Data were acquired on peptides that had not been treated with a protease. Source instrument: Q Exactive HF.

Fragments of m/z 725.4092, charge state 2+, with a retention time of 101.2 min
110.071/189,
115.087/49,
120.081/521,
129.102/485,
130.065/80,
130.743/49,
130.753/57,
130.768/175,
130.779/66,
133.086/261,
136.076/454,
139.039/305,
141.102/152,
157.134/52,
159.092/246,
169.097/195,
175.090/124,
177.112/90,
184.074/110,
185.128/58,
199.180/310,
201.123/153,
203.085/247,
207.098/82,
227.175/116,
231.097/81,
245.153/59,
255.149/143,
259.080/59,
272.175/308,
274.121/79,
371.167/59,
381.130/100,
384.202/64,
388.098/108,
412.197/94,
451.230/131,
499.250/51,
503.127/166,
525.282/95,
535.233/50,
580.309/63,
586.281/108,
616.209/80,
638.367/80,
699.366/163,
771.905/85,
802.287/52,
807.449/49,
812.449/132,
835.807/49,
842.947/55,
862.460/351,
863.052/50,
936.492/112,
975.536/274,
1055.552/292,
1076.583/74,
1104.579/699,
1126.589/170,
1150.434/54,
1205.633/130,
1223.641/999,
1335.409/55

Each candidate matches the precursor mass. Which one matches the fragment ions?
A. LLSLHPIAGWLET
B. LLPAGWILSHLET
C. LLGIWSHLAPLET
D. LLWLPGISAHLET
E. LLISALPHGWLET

Best fit: B
b and y ion matches: 2 for A, 9 for B, 3 for C, 3 for D and 2 for E.

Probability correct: 99%
Assignments:
ion	m/z
y11	1223.64
a2	199.18
y9	1055.55
immonium W	159.09
immonium H	110.07
y10	1126.59
y6	699.37
y7	812.45
y11-H2O	1205.63
b2	227.18
y5	586.28
PAGWI internal	525.28
PAGW internal	412.20
y2-H2O	231.10
b6	638.37
y4	499.25